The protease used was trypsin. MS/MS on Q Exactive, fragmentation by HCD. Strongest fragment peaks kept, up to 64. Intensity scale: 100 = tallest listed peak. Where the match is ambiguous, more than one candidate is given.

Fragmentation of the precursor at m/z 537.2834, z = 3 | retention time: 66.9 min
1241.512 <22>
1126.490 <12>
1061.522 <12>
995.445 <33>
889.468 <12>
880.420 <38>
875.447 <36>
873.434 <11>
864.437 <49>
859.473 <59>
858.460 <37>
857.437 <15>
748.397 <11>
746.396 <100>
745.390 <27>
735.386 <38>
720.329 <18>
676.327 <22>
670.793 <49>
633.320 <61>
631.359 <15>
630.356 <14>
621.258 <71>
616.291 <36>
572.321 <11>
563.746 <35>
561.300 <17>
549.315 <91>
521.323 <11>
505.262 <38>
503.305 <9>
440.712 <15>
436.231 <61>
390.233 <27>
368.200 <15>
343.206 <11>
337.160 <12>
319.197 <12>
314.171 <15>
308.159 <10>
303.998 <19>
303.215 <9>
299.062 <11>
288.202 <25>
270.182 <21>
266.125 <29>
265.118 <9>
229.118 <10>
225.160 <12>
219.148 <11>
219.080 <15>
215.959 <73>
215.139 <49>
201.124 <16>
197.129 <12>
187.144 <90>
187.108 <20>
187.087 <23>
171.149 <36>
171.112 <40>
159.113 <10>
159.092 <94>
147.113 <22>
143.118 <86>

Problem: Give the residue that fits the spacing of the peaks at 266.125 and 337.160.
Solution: Subtraction gives 71.035, which matches the residue mass of alanine (A) (71.037).

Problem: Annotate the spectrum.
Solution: 147.113 y1 +K, 319.197 y3 +TA, 390.233 y4 +A, 505.262 y5 +D, 633.320 y6 +Q, 746.396 y7 +I, 875.447 y8 +E, 1061.522 y9 +W, 266.125 b2 +HQ, 337.160 b3 +A, 436.231 b4 +V, 549.315 b5 +L, 735.386 b6 +W, 368.200 b6^2, 864.437 b7 +E, 201.124 y2-NH3, 187.108 y4-NH3^2, 616.291 y6-NH3, 308.159 y6-H2O^2, 857.437 y8-H2O, 521.323 a5, 159.092 immonium W

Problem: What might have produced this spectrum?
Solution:
1. HQAVLWEIQDATAK (99%)
Looks chimeric with: GLVVDMDGFDEERK, charge 3, m/z 537.26; its peaks: 171.112 b2, 270.182 b3, 303.215 y2, 561.300 y4, 676.327 y5, 880.420 y7, 995.445 y8, 1241.512 y10